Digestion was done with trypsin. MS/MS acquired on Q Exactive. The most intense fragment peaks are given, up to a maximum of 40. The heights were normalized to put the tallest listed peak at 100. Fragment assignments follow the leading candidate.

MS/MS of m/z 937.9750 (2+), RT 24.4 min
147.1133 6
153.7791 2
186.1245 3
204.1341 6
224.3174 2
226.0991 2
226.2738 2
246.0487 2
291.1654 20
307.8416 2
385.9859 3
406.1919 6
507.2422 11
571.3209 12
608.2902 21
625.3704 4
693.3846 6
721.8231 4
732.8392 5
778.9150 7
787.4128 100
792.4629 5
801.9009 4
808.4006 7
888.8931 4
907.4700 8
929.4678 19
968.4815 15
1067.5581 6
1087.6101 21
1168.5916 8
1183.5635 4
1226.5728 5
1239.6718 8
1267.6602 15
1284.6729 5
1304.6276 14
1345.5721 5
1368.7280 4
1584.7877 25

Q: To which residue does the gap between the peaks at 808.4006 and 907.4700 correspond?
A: Observed 99.0694, residue mass 99.0684, matched to valine (V).

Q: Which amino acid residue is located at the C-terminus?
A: The residue is lysine (K).

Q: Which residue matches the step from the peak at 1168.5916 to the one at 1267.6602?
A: The separation is 99.0686, consistent with valine (V) at residue mass 99.0684.

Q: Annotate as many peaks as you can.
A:
m/z 147.1133: y1
m/z 186.1245: y2-H2O
m/z 204.1341: y2
m/z 291.1654: y3
m/z 406.1919: y4
m/z 507.2422: y5
m/z 571.3209: b5
m/z 608.2902: y6
m/z 787.4128: y15++
m/z 808.4006: y8
m/z 907.4700: y9
m/z 929.4678: precursor-NH3++
m/z 968.4815: b9
m/z 1067.5581: b10
m/z 1168.5916: b11
m/z 1239.6718: a12
m/z 1267.6602: b12
m/z 1304.6276: y13
m/z 1368.7280: b13
m/z 1584.7877: b15

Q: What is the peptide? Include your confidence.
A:
- VSDIRPGQDVTVTTDSGK: confident

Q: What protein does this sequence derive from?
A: Aconitate hydratase 2, mitochondrial (ACO2, Q94A28), residues 945 to 962; it is shared, with other genes numbering 2.